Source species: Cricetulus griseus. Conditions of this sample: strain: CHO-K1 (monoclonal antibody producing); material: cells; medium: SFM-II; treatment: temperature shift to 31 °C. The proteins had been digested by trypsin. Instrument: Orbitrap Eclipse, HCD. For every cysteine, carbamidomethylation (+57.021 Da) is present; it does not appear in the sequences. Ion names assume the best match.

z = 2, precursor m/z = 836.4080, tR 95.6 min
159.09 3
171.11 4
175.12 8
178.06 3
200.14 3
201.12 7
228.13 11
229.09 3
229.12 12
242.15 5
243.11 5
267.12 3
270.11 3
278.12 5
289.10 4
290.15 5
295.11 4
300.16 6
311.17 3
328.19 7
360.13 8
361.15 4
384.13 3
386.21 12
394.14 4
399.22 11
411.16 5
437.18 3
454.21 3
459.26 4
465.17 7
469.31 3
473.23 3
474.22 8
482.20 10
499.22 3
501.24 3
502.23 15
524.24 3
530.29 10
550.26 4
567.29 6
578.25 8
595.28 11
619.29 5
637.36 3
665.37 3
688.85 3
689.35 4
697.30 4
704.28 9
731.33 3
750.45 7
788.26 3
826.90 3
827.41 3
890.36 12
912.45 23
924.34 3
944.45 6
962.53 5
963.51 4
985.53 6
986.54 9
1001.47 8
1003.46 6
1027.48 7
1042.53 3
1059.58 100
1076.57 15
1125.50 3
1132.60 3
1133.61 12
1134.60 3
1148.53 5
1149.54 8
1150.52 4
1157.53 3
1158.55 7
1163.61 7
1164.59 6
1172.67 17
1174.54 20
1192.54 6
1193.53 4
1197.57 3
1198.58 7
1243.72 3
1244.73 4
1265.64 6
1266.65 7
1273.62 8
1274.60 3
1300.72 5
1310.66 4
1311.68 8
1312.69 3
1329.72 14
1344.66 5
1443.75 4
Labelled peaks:
175.12,y1
201.12,a2
229.12,b2
328.19,b3
386.21,y3
399.22,b4
501.24,y4
827.41,p-H2O++
912.45,y8
1027.48,y9
1157.53,y10-NH3
1174.54,y10
1273.62,y11
1344.66,y12
Candidate: VEVAVFDPNSLDPNR
Confidence: very likely
Modifications: none; Precursor error: -14.9 ppm; Bond coverage: 9 of 14; Protein: Endoplasmic reticulum-Golgi intermediate compartment protein (Ergic3, G3HAQ9); Species: Cricetulus griseus; Observed mass: 1670.801 Da
Further peaks fit a co-eluting peptide: AANNGALPPDLSYIVR (2+, m/z 835.94): b6 499.22, y6 750.45, y8 962.53, y9 1059.58, y10 1172.67